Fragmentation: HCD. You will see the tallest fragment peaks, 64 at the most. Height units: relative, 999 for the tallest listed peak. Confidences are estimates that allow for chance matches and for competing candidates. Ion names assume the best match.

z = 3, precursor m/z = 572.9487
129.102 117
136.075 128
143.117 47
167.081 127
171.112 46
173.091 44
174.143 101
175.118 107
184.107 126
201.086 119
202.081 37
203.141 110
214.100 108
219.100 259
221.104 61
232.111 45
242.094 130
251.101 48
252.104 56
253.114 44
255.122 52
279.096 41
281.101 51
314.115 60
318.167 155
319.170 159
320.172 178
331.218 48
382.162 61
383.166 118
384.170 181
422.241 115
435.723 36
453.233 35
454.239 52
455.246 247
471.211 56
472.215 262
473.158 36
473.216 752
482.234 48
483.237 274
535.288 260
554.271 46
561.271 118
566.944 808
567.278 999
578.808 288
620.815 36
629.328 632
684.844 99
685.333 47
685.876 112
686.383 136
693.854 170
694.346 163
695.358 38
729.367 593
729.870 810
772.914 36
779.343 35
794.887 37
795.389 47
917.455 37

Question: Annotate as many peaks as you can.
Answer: 175.118: y1 +R, 331.218: y2 +R, 422.241: y7^2+, 535.288: y9^2+ +PE, 578.808: y10^2+ +S, 629.328: y11^2+ +T, 693.854: y12^2+ +E, 729.367: y13^2+ +A, 794.887: y14^2+ +M, 620.815: y11-17^2+, 684.844: y12-18^2+, 685.333: y12-17^2+, 242.094: b2-18, 314.115: b3-17, 232.111: a2, 566.944: p-18^3+, 173.091: internal AE-28, 201.086: internal AE, 567.278: p-18^3+ 13C, 729.870: y13^2+ 13C, 795.389: y14^2+ 13C

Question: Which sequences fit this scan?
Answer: QMAETSPEGTKPERR
Match confidence: 99%